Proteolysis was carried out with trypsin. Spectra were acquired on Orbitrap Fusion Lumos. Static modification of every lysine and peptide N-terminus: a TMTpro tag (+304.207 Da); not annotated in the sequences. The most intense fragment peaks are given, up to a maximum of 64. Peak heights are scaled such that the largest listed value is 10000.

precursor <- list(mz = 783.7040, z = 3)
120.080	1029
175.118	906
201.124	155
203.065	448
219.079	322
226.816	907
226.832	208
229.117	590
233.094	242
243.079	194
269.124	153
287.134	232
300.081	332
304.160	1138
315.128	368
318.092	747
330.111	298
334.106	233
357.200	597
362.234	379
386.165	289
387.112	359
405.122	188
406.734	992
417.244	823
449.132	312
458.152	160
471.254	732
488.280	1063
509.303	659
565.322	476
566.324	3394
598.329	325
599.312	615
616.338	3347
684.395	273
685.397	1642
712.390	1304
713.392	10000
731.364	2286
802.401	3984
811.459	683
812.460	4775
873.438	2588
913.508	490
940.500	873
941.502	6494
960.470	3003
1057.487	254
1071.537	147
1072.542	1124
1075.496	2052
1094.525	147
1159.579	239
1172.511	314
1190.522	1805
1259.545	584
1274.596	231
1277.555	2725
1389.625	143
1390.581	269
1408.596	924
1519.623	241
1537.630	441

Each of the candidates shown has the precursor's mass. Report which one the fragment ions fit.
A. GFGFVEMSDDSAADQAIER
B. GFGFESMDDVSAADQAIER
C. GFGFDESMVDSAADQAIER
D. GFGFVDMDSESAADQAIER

Option: A; peptide: GFGFVEMSDDSAADQAIER.

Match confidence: secure
Matched peaks: 175.118 = y1+; 304.160 = y2+; 417.244 = y3+; 488.280 = y4+; 616.338 = y5+; 731.364 = y6+; 802.401 = y7+; 873.438 = y8+; 960.470 = y9+; 1075.496 = y10+; 1190.522 = y11+; 1277.555 = y12+; 1408.596 = y13+; 1537.630 = y14+; 362.234 = b1+; 509.303 = b2+; 566.324 = b3+; 713.392 = b4+; 812.460 = b5+; 941.502 = b6+; 1072.542 = b7+; 1159.579 = b8+; 1274.596 = b9+; 1389.625 = b10+; 287.134 = y2-NH3+; 471.254 = y4-NH3+; 598.329 = y5-H2O+; 599.312 = y5-NH3+; 1057.487 = y10-H2O+; 1172.511 = y11-H2O+; 1259.545 = y12-H2O+; 1390.581 = y13-H2O+; 1519.623 = y14-H2O+; 685.397 = a4+; 913.508 = a6+; 201.124 = internal-VE-CO; 203.065 = internal-SD; 219.079 = internal-MS; 229.117 = internal-VE; 300.081 = internal-SDD-H2O; 315.128 = internal-ADQ; 318.092 = internal-SDD; 334.106 = internal-MSD; 386.165 = internal-AADQ; 405.122 = internal-SDDS; 449.132 = internal-MSDD; 120.080 = immonium F